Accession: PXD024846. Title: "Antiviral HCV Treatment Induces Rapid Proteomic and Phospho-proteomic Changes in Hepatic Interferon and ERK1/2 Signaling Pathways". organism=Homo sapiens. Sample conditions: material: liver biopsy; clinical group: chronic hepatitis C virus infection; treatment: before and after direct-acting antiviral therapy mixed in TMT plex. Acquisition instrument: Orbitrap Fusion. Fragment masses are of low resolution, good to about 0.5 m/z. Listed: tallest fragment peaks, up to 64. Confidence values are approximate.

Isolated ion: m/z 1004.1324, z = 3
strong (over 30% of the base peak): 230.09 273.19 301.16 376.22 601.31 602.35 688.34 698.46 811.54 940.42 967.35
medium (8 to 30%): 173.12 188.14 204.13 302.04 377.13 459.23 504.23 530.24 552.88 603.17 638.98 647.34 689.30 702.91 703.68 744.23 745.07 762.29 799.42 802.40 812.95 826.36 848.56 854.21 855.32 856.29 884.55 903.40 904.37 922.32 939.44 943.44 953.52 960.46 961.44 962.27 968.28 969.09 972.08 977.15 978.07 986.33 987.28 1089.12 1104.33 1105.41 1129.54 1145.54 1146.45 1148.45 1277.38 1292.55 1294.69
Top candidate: (tmt)-APS(ph)EEELHGDQTDFGQGSQSPQK(tmt)
Estimated confidence: 99%
Modified residues: a TMT 6/10/11-plex tag on the N-terminus, phosphorylation on S3 and a TMT 6/10/11-plex tag on K23
Formula: C118[13C]8H195N32[15N]2O49P
Precursor mass error: -0.2 ppm
Explained intensity: 47%
Bonds covered: 10 of 22
Source protein: Protein phosphatase Slingshot homolog 3 (SSH3, Q8TE77)
Location: 68-90
Protein's organism: Homo sapiens
Measured neutral mass: 3009.375 Da
Residues whose order the peaks leave open: P2-T12, G15-Q16, S18-Q19
Fragment matches: 601.31 y3; 301.16 b1; 688.34 y4; 376.22 y1; 602.35 y3 iso1; 967.35 b7-H3PO4; 273.19 a1; 689.30 y4 iso1; 960.46 y7; 638.98 b10-H3PO4++; 802.40 b12++; 968.28 b7-H3PO4 iso1; 1145.54 y9; 552.88 b8-H3PO4++; 903.40 y6; 702.91 b11-H3PO4++; 1292.55 y10; 799.42 y5-NH3; 977.15 b16-H3PO4++; 943.44 y7-NH3; 1146.45 y9 iso1; 1089.12 b18-H2O++; 884.55 b14-H3PO4++; 504.23 y2; 377.13 y1 iso1